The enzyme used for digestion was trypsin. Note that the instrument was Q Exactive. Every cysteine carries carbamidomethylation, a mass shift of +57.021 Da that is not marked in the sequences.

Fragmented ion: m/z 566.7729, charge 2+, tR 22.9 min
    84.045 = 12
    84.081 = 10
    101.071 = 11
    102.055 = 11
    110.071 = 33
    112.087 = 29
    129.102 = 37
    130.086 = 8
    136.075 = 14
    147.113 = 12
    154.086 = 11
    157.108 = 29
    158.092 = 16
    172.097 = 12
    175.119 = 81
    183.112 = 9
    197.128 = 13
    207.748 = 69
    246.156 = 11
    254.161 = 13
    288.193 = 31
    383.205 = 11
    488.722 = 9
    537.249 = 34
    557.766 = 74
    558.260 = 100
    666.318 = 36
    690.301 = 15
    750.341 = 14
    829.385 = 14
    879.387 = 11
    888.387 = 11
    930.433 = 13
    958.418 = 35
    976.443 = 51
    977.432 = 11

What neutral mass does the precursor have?
Take the m/z, subtract 1.00728, multiply what remains by 2, and you get 1131.531 Da.

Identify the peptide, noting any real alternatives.
RPEGPEYER
Conf.: near certain

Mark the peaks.
175.119 is y1, 750.341 is y6, 879.387 is y7, 976.443 is y8, 488.722 is y8^2, 254.161 is b2, 383.205 is b3, 666.318 is b6, 829.385 is b7, 958.418 is b8, 157.108 is y1-H2O, 158.092 is y1-NH3, 930.433 is a8, 557.766 is p-H2O^2, 558.260 is p-NH3^2, 84.045 is E-H2O immonium, 102.055 is E immonium, 112.087 is R-NH3 immonium, 136.075 is Y immonium

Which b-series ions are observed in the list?
b2, b3, b6, b7 and b8.